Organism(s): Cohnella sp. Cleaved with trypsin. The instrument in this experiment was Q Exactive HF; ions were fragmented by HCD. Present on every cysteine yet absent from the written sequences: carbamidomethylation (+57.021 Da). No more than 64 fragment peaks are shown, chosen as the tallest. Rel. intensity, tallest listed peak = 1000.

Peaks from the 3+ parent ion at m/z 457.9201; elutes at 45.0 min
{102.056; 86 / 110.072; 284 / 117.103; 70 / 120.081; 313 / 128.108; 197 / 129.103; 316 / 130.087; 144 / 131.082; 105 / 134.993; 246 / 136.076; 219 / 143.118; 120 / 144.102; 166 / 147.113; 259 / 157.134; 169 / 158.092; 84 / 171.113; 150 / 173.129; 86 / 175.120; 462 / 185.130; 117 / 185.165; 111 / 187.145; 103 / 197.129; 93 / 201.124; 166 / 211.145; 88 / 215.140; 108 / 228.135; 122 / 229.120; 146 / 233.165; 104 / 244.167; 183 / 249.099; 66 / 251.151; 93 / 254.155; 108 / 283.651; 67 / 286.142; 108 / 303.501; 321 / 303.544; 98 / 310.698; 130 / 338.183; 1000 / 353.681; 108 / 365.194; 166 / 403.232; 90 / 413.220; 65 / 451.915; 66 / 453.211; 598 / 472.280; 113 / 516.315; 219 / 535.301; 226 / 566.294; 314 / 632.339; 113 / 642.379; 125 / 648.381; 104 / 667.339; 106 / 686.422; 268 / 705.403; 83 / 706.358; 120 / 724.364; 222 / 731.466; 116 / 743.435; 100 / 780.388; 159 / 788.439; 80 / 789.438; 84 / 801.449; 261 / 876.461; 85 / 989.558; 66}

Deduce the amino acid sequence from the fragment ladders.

The precursor at m/z 457.9201 with charge 3+ has a neutral mass of 1370.738 Da.

y series | from C-terminus | start H2O + H+ (19.018):
y1 175.120: +156.102 = R
y2 338.183: +163.063 = Y
y3 453.211: +115.028 = D
y4 566.294: +113.083 = L/I
y5 667.339: +101.045 = T
y6 724.364: +57.025 = G
Whole peptide (MH+) minus the last y ion: 647.38 = residues not identified by this step

b ions: N-terminus first, starting mass one proton (1.007):
b2 228.135: +227.128 = possibly A + R, or L/I + N, or Q + V
b3 365.194: +137.059 = H
b5 535.301: +170.107 = possibly A + V, or G + L/I
b6 648.381: +113.080 = L/I
b7 705.403: +57.022 = G

That gives (227.128 Da)H(170.107 Da)LGTLDYR; these steps do not settle the rest. L is written for L/I.

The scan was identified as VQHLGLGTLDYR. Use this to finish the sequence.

VQ accounts for the 227.128 gap (calc. 227.127).
LG accounts for the 170.107 gap (calc. 170.106).
Calculated mass 1370.731 Da; observed 1370.738 Da.

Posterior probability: 99%
Annotation: 338.183 (y2), 453.211 (y3), 175.120 (y1), 566.294 (y4), 110.072 (imm H), 535.301 (b5), 724.364 (y6), 136.076 (imm Y), 365.194 (b3), 201.124 (internal-LD-CO), 171.113 (internal-LG), 229.120 (internal-LD), 228.135 (b2), 143.118 (internal-LG-CO), 706.358 (y6-H2O), 215.140 (internal-TL), 353.681 (y6-H2O++), 667.339 (y5), 648.381 (b6), 187.145 (internal-TL-CO), 197.129 (internal-TL-H2O), 251.151 (internal-HL), 876.461 (y8-H2O), 158.092 (y1-NH3), 705.403 (b7), 788.439 (b8-H2O), 283.651 (y4++), 451.915 (p-H2O+++)